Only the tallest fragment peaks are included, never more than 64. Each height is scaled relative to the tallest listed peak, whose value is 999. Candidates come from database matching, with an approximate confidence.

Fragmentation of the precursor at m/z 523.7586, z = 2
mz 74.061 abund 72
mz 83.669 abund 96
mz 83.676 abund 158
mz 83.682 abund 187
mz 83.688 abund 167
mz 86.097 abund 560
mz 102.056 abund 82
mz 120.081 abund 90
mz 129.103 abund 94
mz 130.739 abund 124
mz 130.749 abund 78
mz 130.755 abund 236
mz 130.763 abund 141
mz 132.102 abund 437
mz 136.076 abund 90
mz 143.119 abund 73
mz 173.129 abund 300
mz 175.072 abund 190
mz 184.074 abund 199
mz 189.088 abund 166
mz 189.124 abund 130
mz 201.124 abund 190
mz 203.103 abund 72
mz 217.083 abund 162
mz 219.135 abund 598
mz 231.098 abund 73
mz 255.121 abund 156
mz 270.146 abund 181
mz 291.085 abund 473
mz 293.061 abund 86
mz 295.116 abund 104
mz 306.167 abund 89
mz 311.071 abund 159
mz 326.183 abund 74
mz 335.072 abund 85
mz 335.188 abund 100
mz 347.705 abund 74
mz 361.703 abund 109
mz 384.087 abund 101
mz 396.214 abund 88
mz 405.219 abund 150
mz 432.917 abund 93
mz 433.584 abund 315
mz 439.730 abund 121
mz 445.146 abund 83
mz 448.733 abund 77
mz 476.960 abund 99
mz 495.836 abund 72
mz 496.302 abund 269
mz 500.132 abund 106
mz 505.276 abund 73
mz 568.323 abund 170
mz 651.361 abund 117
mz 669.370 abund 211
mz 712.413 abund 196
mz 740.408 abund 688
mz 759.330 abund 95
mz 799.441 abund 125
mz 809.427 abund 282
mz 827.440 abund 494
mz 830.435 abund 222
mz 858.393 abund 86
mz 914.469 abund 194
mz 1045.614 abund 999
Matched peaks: y1 +L = 132.102 | y2 +G = 189.124 | y7 = 830.435 | b2 +SE = 217.083 | b6 = 759.330 | b7 +V = 858.393 | a2 = 189.088 | immonium L/I = 86.097 | immonium E = 102.056
Peptide: SEEERQVGL
Chance of being right: 0.95
PTMs: none
Chemical formula: C42H71N13O18
Mass error: -1.3 ppm
Explained intensity: 16%
Source protein: Ribosome biogenesis protein BOP1 (BOP1, Q14137)
Protein's organism: Homo sapiens

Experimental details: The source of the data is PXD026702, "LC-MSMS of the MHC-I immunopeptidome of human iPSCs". Material from Homo sapiens was analysed. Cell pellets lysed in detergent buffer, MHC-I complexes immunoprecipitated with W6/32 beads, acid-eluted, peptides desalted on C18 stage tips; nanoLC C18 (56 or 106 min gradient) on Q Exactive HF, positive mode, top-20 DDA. Sample conditions: strain: hiPSC22; material: cells; treatment: interferon gamma; dose: 40 ng/mL; time: 72 hours; extract: MHC class I immunoprecipitation (W6/32). Protease treatment was omitted before the peptides were measured. The instrument in this experiment was Q Exactive HF.